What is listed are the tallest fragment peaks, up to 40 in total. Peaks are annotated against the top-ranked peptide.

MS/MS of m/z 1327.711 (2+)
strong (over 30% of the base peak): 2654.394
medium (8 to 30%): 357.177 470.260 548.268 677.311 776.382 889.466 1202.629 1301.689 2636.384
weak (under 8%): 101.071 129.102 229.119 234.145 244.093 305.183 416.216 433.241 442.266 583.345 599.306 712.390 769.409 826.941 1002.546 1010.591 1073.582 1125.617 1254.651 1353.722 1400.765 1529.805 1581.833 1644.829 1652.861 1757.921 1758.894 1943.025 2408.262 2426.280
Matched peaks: 101.071 (immonium Q), 129.102 (y1-H2O), 229.119 (b2), 234.145 (y2), 244.093 (int. DQ), 305.183 (y3), 357.177 (b3), 416.216 (y4-NH3), 433.241 (y4), 442.266 (a4), 470.260 (b4), 548.268 (y5), 583.345 (b5), 677.311 (y6), 712.390 (b6), 769.409 (b7), 776.382 (y7), 826.941 (b15^2), 889.466 (y8), 1002.546 (y9), 1010.591 (b9), 1073.582 (y10), 1125.617 (b10), 1202.629 (y11), 1254.651 (b11), 1301.689 (y12), 1353.722 (b12), 1400.765 (y13), 1529.805 (y14), 1581.833 (b14), 1644.829 (y15), 1652.861 (b15), 1757.921 (y16), 1943.025 (y18), 2408.262 (y22-H2O), 2426.280 (y22)
Best hit: LDQILEGKLDEVVEALIVEDQASK, 99%
Modifications: none | Molecular formula: C116H196N28O42 | Matched intensity: 67% | Cleavages seen: 21 of 23 | Order not fixed by the main ion series: L1-D2, S23-K24

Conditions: The sample is from Bacillus subtilis subsp. subtilis str. 168. Experimental condition: strain: 168. Digest: trypsin. Spectrometer: Q Exactive.